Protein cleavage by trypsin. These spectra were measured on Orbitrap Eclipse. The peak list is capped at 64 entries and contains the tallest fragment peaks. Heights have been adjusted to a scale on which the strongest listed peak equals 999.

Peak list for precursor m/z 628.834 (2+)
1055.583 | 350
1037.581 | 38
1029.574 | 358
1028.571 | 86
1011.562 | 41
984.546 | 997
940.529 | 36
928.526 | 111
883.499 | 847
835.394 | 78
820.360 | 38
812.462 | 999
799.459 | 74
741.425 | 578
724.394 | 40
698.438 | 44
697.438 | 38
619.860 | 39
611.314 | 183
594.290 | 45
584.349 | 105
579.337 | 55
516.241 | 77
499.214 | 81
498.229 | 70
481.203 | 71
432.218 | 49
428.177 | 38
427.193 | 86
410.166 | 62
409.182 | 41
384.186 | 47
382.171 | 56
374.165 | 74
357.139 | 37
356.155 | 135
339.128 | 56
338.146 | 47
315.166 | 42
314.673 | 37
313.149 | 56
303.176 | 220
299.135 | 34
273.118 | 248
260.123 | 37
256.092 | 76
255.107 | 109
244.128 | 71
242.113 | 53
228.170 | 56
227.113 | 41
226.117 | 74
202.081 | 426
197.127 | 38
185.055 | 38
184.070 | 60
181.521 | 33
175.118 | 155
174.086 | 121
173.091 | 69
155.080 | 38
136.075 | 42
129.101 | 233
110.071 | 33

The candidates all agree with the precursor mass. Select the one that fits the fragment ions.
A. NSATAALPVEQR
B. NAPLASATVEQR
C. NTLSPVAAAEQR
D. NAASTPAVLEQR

Result: A, NSATAALPVEQR. The b and y ions that match come to 12 for A, 3 for B, 3 for C and 4 for D.

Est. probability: 99%
Peak assignments:
- y1, 175.118
- y2, 303.176
- y3, 432.218
- y6, 741.425
- y7, 812.462
- y8, 883.499
- y9, 984.546
- y10, 1055.583
- b2, 202.081
- b3, 273.118
- b4, 374.165
- b6, 516.241
- y6-NH3, 724.394
- y10-H2O, 1037.581
- b2-H2O, 184.070
- b2-NH3, 185.055
- b3-H2O, 255.107
- b3-NH3, 256.092
- b4-H2O, 356.155
- b4-NH3, 357.139
- b5-H2O, 427.193
- b5-NH3, 428.177
- b6-H2O, 498.229
- b6-NH3, 499.214
- b7-H2O, 611.314
- a2, 174.086
- AT-H2O internal, 155.080
- AT internal, 173.091
- PV internal, 197.127
- ATA-H2O internal, 226.117
- SAT-H2O internal, 242.113
- ATA internal, 244.128
- SAT internal, 260.123
- ATAA internal, 315.166